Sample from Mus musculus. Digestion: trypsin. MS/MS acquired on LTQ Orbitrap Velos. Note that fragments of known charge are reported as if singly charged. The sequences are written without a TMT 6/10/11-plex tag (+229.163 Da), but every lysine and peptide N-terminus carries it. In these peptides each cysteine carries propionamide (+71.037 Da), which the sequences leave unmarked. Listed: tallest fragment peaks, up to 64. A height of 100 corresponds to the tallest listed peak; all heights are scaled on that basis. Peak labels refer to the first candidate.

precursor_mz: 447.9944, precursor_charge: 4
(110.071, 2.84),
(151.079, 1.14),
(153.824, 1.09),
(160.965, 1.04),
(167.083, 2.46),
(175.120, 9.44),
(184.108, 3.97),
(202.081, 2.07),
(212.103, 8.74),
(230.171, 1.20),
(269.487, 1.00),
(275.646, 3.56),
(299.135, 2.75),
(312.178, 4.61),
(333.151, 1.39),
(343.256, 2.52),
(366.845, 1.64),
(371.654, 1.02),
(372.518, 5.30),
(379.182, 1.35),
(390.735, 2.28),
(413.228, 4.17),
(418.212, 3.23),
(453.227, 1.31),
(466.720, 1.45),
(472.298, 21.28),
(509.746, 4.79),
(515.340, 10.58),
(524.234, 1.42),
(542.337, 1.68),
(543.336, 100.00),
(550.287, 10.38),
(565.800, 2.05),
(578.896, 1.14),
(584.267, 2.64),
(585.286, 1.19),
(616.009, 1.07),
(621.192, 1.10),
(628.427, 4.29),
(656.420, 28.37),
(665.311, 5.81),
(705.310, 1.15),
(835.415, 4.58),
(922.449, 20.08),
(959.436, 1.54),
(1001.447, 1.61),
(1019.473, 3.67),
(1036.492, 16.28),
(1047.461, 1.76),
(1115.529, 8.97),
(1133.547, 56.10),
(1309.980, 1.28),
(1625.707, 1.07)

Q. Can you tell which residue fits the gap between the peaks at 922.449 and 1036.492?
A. Gap 114.043: asparagine (N), residue mass 114.043.

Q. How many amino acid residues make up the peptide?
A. Length: 14 residues.

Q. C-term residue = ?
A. R = arginine.

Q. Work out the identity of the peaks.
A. 175.120 y1 +R, 312.178 y2 +H, 413.228 y3 +T, 550.287 y4 +H, 275.646 y4++, 665.311 y5 +D, 835.415 y7 +GL, 418.212 y7++, 922.449 y8 +S, 1036.492 y9 +N, 1133.547 y10 +P, 343.256 b1 +L, 472.298 b2 +E, 543.336 b3 +A, 656.420 b4 +I, 1019.473 y9-NH3, 509.746 y9-H2O++, 1115.529 y10-H2O, 515.340 a3, 628.427 a4, 184.108 internal-PN-CO, 202.081 internal-NS, 212.103 internal-PN, 299.135 internal-PNS, 584.267 internal-PNSGLD, 110.071 Imm-H, 230.171 cleaved tag

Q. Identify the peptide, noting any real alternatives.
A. LEAIPNSGLDHTHR
Probability correct: 0.99

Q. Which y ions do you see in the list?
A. y1, y2, y3, y4, y5, y7, y8, y9 and y10.

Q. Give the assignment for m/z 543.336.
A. The signal at m/z 543.336 corresponds to b3, namely the first 3 residues (LEA), charge 1+.